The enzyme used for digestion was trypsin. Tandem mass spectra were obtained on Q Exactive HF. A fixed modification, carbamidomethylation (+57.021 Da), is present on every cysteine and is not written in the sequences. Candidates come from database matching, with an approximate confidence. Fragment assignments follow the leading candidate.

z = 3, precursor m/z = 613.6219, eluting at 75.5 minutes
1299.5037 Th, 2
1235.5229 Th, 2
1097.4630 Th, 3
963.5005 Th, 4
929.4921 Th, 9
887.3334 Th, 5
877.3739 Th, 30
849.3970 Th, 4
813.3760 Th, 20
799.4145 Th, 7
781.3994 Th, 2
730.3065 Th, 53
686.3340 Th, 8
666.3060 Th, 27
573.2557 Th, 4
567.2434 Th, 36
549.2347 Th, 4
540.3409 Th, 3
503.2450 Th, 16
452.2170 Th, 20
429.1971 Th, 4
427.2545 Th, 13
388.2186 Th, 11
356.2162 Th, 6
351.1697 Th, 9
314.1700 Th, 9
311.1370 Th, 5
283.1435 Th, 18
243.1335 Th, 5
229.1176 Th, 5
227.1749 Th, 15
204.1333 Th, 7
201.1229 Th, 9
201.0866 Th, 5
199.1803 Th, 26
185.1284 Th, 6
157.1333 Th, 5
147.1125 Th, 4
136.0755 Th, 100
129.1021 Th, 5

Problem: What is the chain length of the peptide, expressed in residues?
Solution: Number of residues: 16.

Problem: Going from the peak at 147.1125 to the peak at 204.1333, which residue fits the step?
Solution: The two peaks differ by 57.0208; this matches glycine (G), residue mass 57.0215.

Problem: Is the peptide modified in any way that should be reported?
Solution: Yes, list oxidation on M14.

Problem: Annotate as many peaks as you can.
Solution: 147.1125 = y1 +K, 204.1333 = y2 +G, 351.1697 = y3 +M(+15.99), 452.2170 = y4 +T, 567.2434 = y5 +D, 730.3065 = y6 +Y, 877.3739 = y7 +F, 1097.4630 = y9 +GY, 549.2347 = y9^2, 1299.5037 = y11 +DS, 227.1749 = b2 +IL, 356.2162 = b3 +E, 427.2545 = b4 +A, 540.3409 = b5 +I, 799.4145 = b8 +DSG, 129.1021 = y1-H2O, 388.2186 = y4-CH4SO, 503.2450 = y5-CH4SO, 666.3060 = y6-CH4SO, 813.3760 = y7-CH4SO, 1235.5229 = y11-CH4SO, 781.3994 = b8-H2O, 199.1803 = a2, 157.1333 = internal AI-CO, 185.1284 = internal AI, 201.0866 = internal EA, 201.1229 = internal ID-CO, 229.1176 = internal ID, 243.1335 = internal LE, 283.1435 = internal YF-CO, 311.1370 = internal YF, 314.1700 = internal LEA, 429.1971 = internal EAID, 136.0755 = imm. Y

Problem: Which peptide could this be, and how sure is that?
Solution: ILEAIDSGYFYDTM(+15.99)GK
Match confidence: 0.99

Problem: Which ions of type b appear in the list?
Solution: b2, b3, b4, b5 and b8.